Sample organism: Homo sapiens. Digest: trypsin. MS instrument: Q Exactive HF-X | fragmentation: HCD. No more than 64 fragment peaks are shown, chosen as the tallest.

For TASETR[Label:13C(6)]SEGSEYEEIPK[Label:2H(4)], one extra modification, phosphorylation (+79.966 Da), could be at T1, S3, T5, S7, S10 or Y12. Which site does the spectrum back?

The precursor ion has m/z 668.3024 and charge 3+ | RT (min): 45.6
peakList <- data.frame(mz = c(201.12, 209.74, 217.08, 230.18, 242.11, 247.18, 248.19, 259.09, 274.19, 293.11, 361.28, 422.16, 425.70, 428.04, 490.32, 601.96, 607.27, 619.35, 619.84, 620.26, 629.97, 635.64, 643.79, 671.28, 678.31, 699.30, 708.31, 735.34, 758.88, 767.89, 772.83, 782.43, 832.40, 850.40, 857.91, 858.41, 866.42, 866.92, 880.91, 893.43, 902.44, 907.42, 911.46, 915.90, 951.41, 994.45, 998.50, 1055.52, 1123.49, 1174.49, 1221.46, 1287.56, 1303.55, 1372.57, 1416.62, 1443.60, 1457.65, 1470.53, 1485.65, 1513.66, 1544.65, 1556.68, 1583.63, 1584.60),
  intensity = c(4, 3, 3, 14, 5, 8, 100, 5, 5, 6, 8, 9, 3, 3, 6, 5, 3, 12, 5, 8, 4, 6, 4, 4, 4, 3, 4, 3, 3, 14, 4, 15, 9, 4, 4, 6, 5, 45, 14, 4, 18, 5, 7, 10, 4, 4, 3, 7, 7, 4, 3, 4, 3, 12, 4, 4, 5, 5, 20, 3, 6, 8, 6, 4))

Modified at S3: TAS[Phospho]ETR[Label:13C(6)]SEGSEYEEIPK[Label:2H(4)]. Compatible with y15++ at 915.90 and y16++ at 951.41: S3. Not compatible: T1. Checked against y13++ at 767.89 and y14++ at 832.40: S3 fits, no fit for T5. Ion evidence (y13++ at 767.89 and y14++ at 832.40) fits S3, not S7.

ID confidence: 90%
Peak annotations:
y2: 248.19
y3: 361.28
y4: 490.32
y5: 619.35
y6: 782.43
y7: 911.46
y8: 998.50
y9: 1055.52
y13++: 767.89
y14++: 832.40
y15++: 915.90
y16++: 951.41
b11: 1221.46
y2-H2O: 230.18
y13-H2O++: 758.88
y15-H3PO4++: 866.92
y16-H3PO4++: 902.44
b3-H3PO4: 242.11
b8-H3PO4: 850.40
b8-H3PO4++: 425.70
b9-H3PO4: 907.42
b10-H3PO4: 994.45
b11-H3PO4: 1123.49
b12-H3PO4++: 643.79
b13-H3PO4++: 708.31
b14-H3PO4: 1544.65
b14-H3PO4++: 772.83
parent-H3PO4+++: 635.64
internal SE: 217.08
internal EE: 259.09
internal EY: 293.11